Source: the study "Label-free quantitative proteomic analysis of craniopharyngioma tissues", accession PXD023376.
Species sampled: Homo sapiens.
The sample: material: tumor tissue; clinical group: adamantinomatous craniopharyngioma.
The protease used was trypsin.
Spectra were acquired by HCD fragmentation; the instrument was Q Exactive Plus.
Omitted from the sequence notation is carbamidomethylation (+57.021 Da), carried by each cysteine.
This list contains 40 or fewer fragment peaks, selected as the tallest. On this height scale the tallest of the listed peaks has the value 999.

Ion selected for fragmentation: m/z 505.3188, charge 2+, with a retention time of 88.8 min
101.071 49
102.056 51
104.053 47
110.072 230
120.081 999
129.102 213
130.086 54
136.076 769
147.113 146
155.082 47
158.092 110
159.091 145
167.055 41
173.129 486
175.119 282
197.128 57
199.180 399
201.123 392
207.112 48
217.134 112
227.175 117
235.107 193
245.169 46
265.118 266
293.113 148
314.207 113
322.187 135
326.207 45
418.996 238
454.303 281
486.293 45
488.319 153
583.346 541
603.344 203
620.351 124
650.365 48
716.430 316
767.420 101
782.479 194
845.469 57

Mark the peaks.
y1 147.113
y4 486.293
y5 583.346
b2 201.123
b3 314.207
y1-H2O 129.102
y1-NH3 130.086
a2 173.129
immonium E 102.056

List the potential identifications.
TVLIPPELK 99%